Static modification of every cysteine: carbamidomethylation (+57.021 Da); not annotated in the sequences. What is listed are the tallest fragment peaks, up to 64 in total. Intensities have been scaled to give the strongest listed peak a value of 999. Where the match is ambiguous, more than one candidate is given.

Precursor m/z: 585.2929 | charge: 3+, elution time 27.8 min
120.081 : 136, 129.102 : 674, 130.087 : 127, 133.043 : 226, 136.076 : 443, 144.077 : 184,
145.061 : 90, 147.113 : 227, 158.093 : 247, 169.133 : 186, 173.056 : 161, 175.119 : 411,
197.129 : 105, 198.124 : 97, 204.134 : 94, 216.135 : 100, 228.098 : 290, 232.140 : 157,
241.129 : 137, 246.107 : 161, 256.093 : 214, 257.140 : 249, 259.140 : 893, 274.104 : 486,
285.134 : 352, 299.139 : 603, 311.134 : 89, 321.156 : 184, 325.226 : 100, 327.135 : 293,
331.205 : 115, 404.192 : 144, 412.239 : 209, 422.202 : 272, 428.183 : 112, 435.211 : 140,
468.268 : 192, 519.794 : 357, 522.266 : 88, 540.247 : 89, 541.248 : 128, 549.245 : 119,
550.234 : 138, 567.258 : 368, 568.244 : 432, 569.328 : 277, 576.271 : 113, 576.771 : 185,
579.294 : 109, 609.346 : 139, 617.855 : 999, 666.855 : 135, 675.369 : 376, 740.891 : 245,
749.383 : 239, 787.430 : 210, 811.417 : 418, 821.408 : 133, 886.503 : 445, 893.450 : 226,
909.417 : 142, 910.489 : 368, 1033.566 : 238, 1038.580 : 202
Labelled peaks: y1 +R at 175.119, y2 +G at 232.140, y3 +V at 331.205, y4 +H at 468.268, y7 +NQT at 811.417, y8 +V at 910.489, y9 +K at 1038.580, y9 2+ at 519.794, y10 2+ +V at 569.328, y11 2+ +P at 617.855, y12 2+ +D at 675.369, y13 2+ +M at 740.891, b2 +DG at 173.056, b3 +T at 274.104, y1-NH3 at 158.093, y11-NH3 2+ at 609.346, y12-NH3 2+ at 666.855, b3-H2O at 256.093, a2 at 145.061, a3 at 246.107, prec-H2O 3+ at 579.294, int. PVK at 325.226
Best hit: DGTMDPVKVNQTHVGR - 0.99
Modifications: none
Calculated mass: 1752.8577 Da
Error: -0.5 ppm
Intensity explained: 38%
Cleavages seen: 12 of 15
Protein match: protein-glutamine gamma-glutamyltransferase (f13a1b, A0A8C4F060)
Protein positions: 466-481
Precursor neutral mass: 1752.857 Da
Order not fixed by the main ion series: D1-G2, N10-T12

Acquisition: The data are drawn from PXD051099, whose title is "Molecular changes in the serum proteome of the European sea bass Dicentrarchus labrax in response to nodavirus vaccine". organism=Dicentrarchus labrax. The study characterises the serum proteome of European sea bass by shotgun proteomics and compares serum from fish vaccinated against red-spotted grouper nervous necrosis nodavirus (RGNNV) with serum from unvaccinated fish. The sample: material: blood serum. The protein sample was treated with trypsin for digestion. Data were collected on Orbitrap Exploris 480.